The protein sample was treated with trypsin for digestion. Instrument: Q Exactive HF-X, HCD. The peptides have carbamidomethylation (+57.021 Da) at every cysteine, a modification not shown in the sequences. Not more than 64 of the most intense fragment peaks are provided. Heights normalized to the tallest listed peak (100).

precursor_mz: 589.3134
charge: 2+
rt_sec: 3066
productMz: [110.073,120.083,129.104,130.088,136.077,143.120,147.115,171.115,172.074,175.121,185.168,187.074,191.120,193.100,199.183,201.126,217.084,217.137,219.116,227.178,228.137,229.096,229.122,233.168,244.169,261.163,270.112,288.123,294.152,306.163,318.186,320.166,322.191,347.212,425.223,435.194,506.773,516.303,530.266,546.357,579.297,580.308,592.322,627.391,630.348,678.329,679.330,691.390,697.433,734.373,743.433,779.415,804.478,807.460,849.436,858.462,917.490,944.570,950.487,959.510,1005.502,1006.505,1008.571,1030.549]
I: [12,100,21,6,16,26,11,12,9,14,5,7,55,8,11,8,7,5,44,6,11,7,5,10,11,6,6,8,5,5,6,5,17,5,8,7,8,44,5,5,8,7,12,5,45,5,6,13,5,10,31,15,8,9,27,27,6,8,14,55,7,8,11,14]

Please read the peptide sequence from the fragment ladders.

At charge 2+, a precursor m/z of 589.3134 gives a neutral mass of 1176.612 Da.

The y-ion series, read from the C-terminus, with a start of 19.018 (water plus a proton):
y1 175.121: +156.103 = R
y2 306.163: +131.042 = M
y4 516.303: +210.140 = a gap that could be L/I + P
y5 630.348: +114.045 = N
y6 743.433: +113.085 = L/I
y7 858.462: +115.029 = D
y8 959.510: +101.048 = T
y9 1030.549: +71.039 = A
Final y -> MH+: 147.07 = F

Starting from a proton (1.007), the b series reads from the N-terminus:
b2 219.116: +218.109 = a gap that could be A + F
b3 320.166: +101.050 = T
b4 435.194: +115.028 = D

Together the steps give FATDLN(210.140 Da)MR, with each open stretch written as its mass. Each L may be isoleucine.

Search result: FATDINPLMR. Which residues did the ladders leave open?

- PL: calculated 210.137, observed 210.140
Its calculated mass is 1176.596 Da, and the precursor gives 1176.612.

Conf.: 0.99
Ion assignments: immonium F (120.083) | a2 (191.120) | y8 (959.510) | y5 (630.348) | b2 (219.116) | y4 (516.303) | y6 (743.433) | y7 (858.462) | y1 (175.121) | y9 (1030.549) | y9-H2O++ (506.773) | int(ATD) (288.123) | int(DI-CO) (201.126) | int(TD) (217.084) | b4 (435.194) | precursor-H2O++ (580.308) | int(ATD-H2O) (270.112) | y2 (306.163) | b3 (320.166) | b5-H2O (530.266) | int(DI) (229.122)
Probable co-eluting peptide: AVGFLVGQIM[Oxidation]K, charge 2, m/z 589.84; its peaks: y1 (147.115) | b2 (171.115) | b3 (228.137) | y2 (294.152) | y5 (592.322) | y6 (691.390) | y7 (804.478) | y9 (1008.571)